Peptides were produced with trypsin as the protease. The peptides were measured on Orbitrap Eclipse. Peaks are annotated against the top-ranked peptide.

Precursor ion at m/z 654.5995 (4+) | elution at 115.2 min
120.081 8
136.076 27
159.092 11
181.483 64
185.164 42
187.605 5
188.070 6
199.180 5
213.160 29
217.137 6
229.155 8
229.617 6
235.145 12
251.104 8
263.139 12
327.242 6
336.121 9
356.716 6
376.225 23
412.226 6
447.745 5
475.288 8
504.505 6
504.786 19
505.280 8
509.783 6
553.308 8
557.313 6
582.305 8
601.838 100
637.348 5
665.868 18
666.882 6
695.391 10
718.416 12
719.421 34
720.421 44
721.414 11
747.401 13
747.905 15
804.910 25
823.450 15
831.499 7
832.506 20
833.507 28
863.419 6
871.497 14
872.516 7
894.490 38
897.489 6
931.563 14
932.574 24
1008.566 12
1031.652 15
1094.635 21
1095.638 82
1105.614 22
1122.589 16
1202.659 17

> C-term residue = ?
Arginine (R).

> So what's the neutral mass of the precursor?
First m/z − 1.00728, then × 4: 2614.369 Da.

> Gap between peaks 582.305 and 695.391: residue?
Subtraction gives 113.086, which matches the residue mass of leucine or isoleucine (L/I) (113.084).

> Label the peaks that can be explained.
y9 = 871.497; y10 = 1008.566; y10^2 = 504.786; y11 = 1105.614; y11^2 = 553.308; y12 = 1202.659; y12^2 = 601.838; y13^2 = 637.348; y14^2 = 665.868; y15^2 = 747.401; y16^2 = 804.910; b5 = 582.305; b6 = 695.391; b7 = 823.450; b7^2 = 412.226; b8 = 894.490; b8^2 = 447.745; b10 = 1122.589; a2 = 217.137; internal DYG = 336.121; immonium Y = 136.076; y15^2+i = 747.905

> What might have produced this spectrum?
MLSHLLQALDYGAPPHGGIALGLDR
Conf.: 99%

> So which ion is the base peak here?
The signal at m/z 601.838 corresponds to y12^2, namely the last 12 residues (PPHGGIALGLDR), charge 2+.

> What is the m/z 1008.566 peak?
The ion observed at m/z 1008.566 is y10. It represents the last 10 residues (HGGIALGLDR), charge 1+.

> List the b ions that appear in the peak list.
b5, b6, b7, b8 and b10.

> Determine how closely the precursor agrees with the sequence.
Theory gives m/z 654.5995; the error is then 0.0 ppm.